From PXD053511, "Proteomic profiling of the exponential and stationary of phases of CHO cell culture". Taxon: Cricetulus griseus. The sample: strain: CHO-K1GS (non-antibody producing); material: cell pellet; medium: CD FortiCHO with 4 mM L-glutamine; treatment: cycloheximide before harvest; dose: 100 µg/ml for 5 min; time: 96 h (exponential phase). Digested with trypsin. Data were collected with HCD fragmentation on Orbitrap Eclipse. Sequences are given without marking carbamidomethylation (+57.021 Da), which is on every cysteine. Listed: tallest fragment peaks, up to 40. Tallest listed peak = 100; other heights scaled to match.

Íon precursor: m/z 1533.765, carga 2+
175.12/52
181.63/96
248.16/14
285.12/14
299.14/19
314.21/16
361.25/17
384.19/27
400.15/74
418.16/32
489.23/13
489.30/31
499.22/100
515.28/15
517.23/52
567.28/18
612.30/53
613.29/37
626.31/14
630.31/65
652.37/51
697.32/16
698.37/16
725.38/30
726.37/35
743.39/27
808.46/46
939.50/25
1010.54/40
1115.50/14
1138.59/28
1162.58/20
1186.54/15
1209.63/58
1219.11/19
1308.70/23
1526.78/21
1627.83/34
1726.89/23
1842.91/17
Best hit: DSNTVLLPSNPSDVTSMVAQAMGVYGALTK (high)
Molecular formula: C131H216N34O46S2
Explained intensity: 74%
Bond coverage: 16 of 29
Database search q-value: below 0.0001
Residues whose order the peaks leave open: D1-T4, P8-D13, S16-M17, A19-Q20, G23-V24, G26-A27, T29-K30
Annotated peaks: y2 248.16 | internal PSN 299.14 | internal TVL 314.21 | y3 361.25 | b4-H2O 400.15 | b4 418.16 | a5 489.23 | y5 489.30 | b5-H2O 499.22 | b5 517.23 | b6-H2O 612.30 | b6-NH3 613.29 | b6 630.31 | y6 652.37 | b7-H2O 725.38 | b7-NH3 726.37 | b7 743.39 | y8 808.46 | y9 939.50 | y10 1010.54 | y23²⁺ 1162.58 | y12 1209.63 | y24²⁺ 1219.11 | y13 1308.70 | y15 1526.78 | y16 1627.83 | y17 1726.89